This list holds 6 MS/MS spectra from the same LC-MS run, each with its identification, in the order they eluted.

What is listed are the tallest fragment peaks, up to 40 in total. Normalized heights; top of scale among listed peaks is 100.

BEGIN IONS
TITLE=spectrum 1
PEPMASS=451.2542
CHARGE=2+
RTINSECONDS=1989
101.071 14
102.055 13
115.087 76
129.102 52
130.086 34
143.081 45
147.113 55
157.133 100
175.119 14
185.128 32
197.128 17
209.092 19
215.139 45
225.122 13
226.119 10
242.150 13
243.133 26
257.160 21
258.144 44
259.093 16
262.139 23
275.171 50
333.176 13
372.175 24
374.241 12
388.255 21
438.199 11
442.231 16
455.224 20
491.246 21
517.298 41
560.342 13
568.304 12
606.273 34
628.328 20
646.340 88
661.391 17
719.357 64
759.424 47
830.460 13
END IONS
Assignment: AAIEELQK
How sure: 0.99
Share of listed intensity explained: 74%
Cleavages seen: 7 of 7
Ion assignments: imm Q = 101.07 | imm E = 102.06 | a2 = 115.09 | y1-H2O = 129.10 | y1-NH3 = 130.09 | b2 = 143.08 | y1 = 147.11 | internal AI-CO = 157.13 | internal AI = 185.13 | internal IE-CO = 215.14 | internal IE-H2O = 225.12 | internal LQ = 242.15 | internal IE = 243.13 | y2-H2O = 257.16 | y2-NH3 = 258.14 | internal EE = 259.09 | y2 = 275.17 | internal IEE = 372.18 | y3 = 388.26 | y4 = 517.30 | y5-H2O = 628.33 | y5 = 646.34 | y6 = 759.42 | y7 = 830.46

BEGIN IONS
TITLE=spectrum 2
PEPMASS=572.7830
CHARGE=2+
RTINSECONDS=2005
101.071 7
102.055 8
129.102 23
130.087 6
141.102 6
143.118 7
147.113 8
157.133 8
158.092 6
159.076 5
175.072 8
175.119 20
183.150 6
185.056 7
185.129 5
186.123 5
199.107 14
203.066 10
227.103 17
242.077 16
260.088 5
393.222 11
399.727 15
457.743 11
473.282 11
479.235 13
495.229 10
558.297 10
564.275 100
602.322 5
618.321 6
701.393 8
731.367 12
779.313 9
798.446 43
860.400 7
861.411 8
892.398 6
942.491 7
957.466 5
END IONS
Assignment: DSGSPEVQVAR
How sure: 0.99
Share of listed intensity explained: 61%
Cleavages seen: 6 of 10
Ion assignments: imm Q = 101.07 | imm E = 102.06 | y1-NH3 = 158.09 | a2 = 175.07 | y1 = 175.12 | b2-H2O = 185.06 | internal PE-CO = 199.11 | b2 = 203.07 | internal PE = 227.10 | b3-H2O = 242.08 | b3 = 260.09 | y7^2 = 399.73 | y4 = 473.28 | p-NH3^2 = 564.28 | y6 = 701.39 | y7 = 798.45 | y9 = 942.49

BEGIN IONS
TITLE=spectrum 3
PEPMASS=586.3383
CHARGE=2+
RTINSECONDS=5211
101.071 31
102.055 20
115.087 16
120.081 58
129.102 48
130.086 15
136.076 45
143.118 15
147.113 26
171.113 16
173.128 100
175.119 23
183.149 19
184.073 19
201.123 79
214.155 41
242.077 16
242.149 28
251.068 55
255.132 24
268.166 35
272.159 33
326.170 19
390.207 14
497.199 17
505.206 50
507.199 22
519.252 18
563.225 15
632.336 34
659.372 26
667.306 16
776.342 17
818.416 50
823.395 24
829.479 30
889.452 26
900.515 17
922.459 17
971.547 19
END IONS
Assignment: SLAAGLAADLAAK
How sure: 0.90
Share of listed intensity explained: 35%
Cleavages seen: 5 of 12
Ion assignments: y1-H2O = 129.10 | y1-NH3 = 130.09 | y1 = 147.11 | a2 = 173.13 | b2 = 201.12 | internal AGL = 242.15 | b3 = 272.16 | y7 = 659.37 | y9 = 829.48 | y10 = 900.52 | y11 = 971.55

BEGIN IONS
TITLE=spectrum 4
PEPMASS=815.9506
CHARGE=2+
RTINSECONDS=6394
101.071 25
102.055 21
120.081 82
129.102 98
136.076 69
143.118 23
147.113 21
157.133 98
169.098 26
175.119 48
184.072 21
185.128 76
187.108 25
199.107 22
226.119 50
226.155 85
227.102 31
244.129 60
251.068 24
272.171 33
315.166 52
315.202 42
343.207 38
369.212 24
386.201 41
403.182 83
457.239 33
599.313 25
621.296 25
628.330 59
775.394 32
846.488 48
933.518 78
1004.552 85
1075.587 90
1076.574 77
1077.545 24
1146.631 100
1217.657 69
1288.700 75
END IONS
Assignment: VSGVAAAAASGFSLVAPR
How sure: 0.99
Share of listed intensity explained: 47%
Cleavages seen: 11 of 17
Ion assignments: imm F = 120.08 | b2-H2O = 169.10 | y1 = 175.12 | b2 = 187.11 | b3-H2O = 226.12 | b3 = 244.13 | y2 = 272.17 | internal SGVA = 315.17 | y3 = 343.21 | y8 = 846.49 | y9 = 933.52 | y10 = 1004.55 | y11 = 1075.59 | y12 = 1146.63 | y13 = 1217.66 | b15 = 1288.70

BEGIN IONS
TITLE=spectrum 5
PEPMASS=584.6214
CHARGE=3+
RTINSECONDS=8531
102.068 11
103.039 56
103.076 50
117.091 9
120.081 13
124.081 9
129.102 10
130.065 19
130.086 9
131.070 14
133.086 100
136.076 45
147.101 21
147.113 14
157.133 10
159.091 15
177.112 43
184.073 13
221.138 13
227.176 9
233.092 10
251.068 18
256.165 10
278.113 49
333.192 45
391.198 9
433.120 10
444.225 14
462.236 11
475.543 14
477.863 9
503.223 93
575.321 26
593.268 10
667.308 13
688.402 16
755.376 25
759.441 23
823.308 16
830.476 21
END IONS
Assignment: YNISDDDVAALLEWK
How sure: 0.99
Share of listed intensity explained: 37%
Cleavages seen: 10 of 14
Ion assignments: y1-H2O = 129.10 | y1-NH3 = 130.09 | imm Y = 136.08 | y1 = 147.11 | imm W = 159.09 | internal AAL = 256.17 | b2 = 278.11 | y2 = 333.19 | b3 = 391.20 | internal SDDD = 433.12 | y3-H2O = 444.23 | y3 = 462.24 | y4 = 575.32 | y5 = 688.40 | y6 = 759.44 | b7 = 823.31 | y7 = 830.48

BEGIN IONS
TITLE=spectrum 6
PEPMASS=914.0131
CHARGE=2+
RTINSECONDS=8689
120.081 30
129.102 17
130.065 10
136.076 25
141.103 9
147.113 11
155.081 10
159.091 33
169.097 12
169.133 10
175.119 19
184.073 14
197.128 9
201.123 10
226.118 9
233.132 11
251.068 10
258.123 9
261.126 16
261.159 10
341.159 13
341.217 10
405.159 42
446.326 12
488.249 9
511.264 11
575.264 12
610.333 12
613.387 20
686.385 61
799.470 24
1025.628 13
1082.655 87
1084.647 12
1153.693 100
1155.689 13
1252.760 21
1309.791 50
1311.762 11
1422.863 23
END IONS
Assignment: WAM[Oxidation]LGVAGIIIPAELTR
How sure: 0.99
Share of listed intensity explained: 70%
Cleavages seen: 10 of 16
Ion assignments: internal PA-CO = 141.10 | imm W = 159.09 | internal PA = 169.10 | y1 = 175.12 | internal M[Oxidation]L-CO = 233.13 | b2 = 258.12 | internal M[Oxidation]L = 261.13 | b3-CH4SO = 341.16 | internal LGVA = 341.22 | b3 = 405.16 | b5-CH4SO = 511.26 | b5 = 575.26 | b6-CH4SO = 610.33 | y6 = 686.39 | y7 = 799.47 | y9 = 1025.63 | y10 = 1082.66 | y11 = 1153.69 | y12 = 1252.76 | y13 = 1309.79 | y14 = 1422.86

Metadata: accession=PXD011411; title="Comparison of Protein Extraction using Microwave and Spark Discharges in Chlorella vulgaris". The sample originates from Chlorella vulgaris. Conditions of this sample: material: whole cells; treatment: spark discharge; extract: pellet; time: directly processed. Peptides were produced with trypsin as the protease. Recorded with HCD fragmentation (instrument: Q Exactive).